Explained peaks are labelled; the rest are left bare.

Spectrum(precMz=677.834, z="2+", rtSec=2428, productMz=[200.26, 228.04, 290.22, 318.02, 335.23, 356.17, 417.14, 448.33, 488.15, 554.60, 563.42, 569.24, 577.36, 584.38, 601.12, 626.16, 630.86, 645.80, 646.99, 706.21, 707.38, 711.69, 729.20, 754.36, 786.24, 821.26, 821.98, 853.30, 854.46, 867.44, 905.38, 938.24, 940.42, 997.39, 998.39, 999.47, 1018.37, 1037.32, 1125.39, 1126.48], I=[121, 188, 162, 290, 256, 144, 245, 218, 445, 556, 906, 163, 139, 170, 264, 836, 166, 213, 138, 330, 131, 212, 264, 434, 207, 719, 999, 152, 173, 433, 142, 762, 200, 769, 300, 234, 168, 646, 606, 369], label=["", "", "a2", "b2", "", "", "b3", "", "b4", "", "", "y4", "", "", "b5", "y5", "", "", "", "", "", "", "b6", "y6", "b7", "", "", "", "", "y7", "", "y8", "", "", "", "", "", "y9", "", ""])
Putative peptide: [Carbamidomethyl]-LFVALQGC[Carbamidomethyl]M[Oxidation]DK
ID confidence: 70%
Lower-ranked matches: none close
Observed mass: 1353.653 Da

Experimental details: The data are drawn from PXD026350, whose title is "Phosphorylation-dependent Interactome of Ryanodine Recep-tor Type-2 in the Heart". Sample: Mus musculus. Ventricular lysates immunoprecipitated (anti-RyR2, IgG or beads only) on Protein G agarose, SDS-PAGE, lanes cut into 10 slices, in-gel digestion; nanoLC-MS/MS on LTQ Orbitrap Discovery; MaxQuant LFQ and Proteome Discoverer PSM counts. Sample conditions: material: heart ventricle lysate. The digesting enzyme was trypsin. Instrument = LTQ Orbitrap Discovery; fragmentation = CID. Expect fragment mass errors of up to 0.5 m/z.